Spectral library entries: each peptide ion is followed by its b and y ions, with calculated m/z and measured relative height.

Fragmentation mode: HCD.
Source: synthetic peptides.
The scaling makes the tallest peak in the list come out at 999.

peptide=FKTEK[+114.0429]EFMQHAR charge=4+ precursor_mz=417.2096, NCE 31
175.119 470 y1
192.111 190 y3 2+
246.156 509 y2
256.140 50 y4 2+
276.171 240 b2
321.661 370 y5 2+
377.218 80 b3
383.215 999 y3
395.195 470 y6 2+
439.224 130 b6 2+
459.716 300 y7 2+
464.223 80 y10 3+
506.261 120 b4
506.921 350 y11 3+
511.274 909 y4
512.759 70 b7 2+
580.785 150 y8 2+
642.314 539 y5
645.306 100 y9 2+
695.830 90 y10 2+
789.382 350 y6
877.441 50 b6
918.425 190 y7

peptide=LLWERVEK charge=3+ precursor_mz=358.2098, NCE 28
147.113 220 y1
227.175 80 b2
276.155 30 y2
330.687 100 y5 2+
375.224 40 y3
423.727 999 y6 2+
480.269 619 y7 2+
531.325 160 y4
660.367 789 y5
846.447 509 y6

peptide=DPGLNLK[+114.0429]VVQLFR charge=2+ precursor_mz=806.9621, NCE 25
175.119 50 y1
213.087 20 b2
270.108 80 b3
322.187 60 y2
383.193 80 b4
435.271 60 y3
497.235 60 b5
558.848 10 y8 2+
563.330 120 y4
610.320 90 b6
615.870 50 y9 2+
662.398 110 y5
672.411 40 y10 2+
700.922 170 y11 2+
749.449 999 y12 2+
761.467 150 y6
852.457 60 b7
951.526 50 b8
1003.605 160 y7
1050.594 60 b9
1116.689 110 y8
1178.653 20 b10
1230.732 210 y9
1400.837 20 y11
1438.805 20 b12

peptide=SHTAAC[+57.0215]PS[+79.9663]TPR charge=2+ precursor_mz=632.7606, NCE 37
175.119 50 y1
225.098 999 b2
272.172 60 y2
326.146 180 b3
373.219 30 y3
397.183 40 b4
468.220 60 b5